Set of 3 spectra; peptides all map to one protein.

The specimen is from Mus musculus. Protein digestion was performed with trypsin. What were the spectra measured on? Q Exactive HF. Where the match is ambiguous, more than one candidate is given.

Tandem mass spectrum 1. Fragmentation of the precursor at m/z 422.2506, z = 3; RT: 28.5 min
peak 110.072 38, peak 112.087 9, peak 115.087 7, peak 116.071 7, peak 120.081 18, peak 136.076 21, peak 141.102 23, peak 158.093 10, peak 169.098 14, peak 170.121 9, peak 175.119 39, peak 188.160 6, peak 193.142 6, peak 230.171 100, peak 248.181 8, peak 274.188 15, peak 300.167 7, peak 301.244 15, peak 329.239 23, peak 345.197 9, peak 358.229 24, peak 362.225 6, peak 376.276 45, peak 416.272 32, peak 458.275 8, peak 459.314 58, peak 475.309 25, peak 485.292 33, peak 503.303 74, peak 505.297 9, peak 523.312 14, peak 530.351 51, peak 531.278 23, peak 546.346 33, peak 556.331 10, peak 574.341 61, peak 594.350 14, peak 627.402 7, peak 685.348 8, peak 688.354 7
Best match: (+229.16)-VSSAPAM(+15.99)K(+229.16) 99%
Peak annotations: cleaved tag at 230.171, a1 at 301.244, b1 at 329.239, y1 at 376.276, b2 at 416.272, y2-CH4SO at 459.314, a3 at 475.309, b3-H2O at 485.292, b3 at 503.303, y2 at 523.312, y3-CH4SO at 530.351, a4 at 546.346, b4-H2O at 556.331, b4 at 574.341, y3 at 594.350, y4-CH4SO at 627.402

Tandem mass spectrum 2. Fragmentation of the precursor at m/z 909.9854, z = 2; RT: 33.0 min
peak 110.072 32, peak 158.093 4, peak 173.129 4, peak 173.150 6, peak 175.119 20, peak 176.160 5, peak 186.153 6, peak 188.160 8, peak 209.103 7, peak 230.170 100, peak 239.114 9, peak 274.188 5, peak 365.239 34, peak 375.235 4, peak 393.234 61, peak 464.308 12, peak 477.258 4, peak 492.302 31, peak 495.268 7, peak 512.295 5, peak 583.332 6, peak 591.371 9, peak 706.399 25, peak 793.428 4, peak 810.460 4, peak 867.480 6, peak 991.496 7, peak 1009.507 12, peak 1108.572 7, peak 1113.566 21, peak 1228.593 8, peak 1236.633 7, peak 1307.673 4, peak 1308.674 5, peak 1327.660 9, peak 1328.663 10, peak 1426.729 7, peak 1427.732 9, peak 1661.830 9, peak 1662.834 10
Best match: (+229.16)-YVVDSDTVQAHTVR 99%
Peak annotations: Imm-H at 110.072, y1-NH3 at 158.093, y1 at 175.119, internal AH at 209.103, cleaved tag at 230.170, internal HT at 239.114, y2 at 274.188, a1 at 365.239, y3 at 375.235, b1 at 393.234, a2 at 464.308, b2 at 492.302, y4-NH3 at 495.268, y4 at 512.295, y5 at 583.332, b3 at 591.371, b4 at 706.399, b5 at 793.428, y7 at 810.460, b7-H2O at 991.496, b7 at 1009.507, b8 at 1108.572, y10 at 1113.566, y11 at 1228.593, b9 at 1236.633, b10 at 1307.673, b10 13C at 1308.674, y12 at 1327.660, y12 13C at 1328.663, y13 at 1426.729, y13 13C at 1427.732

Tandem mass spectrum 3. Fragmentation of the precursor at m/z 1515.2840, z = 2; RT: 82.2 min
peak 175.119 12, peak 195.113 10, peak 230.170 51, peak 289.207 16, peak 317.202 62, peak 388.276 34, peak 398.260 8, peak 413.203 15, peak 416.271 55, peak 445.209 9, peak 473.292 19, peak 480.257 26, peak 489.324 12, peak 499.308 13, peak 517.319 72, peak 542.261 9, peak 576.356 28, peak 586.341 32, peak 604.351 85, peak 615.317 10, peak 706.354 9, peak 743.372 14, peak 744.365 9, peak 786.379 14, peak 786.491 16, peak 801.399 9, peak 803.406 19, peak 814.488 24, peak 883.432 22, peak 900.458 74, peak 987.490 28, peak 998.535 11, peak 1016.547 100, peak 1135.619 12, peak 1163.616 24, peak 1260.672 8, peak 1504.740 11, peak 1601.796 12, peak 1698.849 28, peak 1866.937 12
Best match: (+229.16)-SVTSPISDFPAPPPYSAVSPPPEAFSR 99%
Peak annotations: y1 at 175.119, internal PP at 195.113, cleaved tag at 230.170, a1 at 289.207, b1 at 317.202, a2 at 388.276, b2-H2O at 398.260, internal PISD at 413.203, b2 at 416.271, internal PPYS at 445.209, y4 at 480.257, a3 at 489.324, b3-H2O at 499.308, b3 at 517.319, internal PPPYS at 542.261, a4 at 576.356, b4-H2O at 586.341, b4 at 604.351, internal PPYSAV at 615.317, y6 at 706.354, y14-NH3++ at 744.365, y7-NH3 at 786.379, a6 at 786.491, y15++ at 801.399, y7 at 803.406, b6 at 814.488, y8-NH3 at 883.432, y8 at 900.458, y9 at 987.490, b8-H2O at 998.535, b8 at 1016.547, a9 at 1135.619, b9 at 1163.616, b10 at 1260.672, y14 at 1504.740, y15 at 1601.796, y16 at 1698.849, y18 at 1866.937

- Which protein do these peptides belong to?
  Synaptopodin-2 (Synpo2, Q91YE8).

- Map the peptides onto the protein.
  SVTSPISDFPAPPPYSAVSPPPEAFSR (600-626), YVVDSDTVQAHTVR (879-892), VSSAPAMK (989-996).

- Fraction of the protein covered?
  Together they cover 49 out of 1087 residues (5%).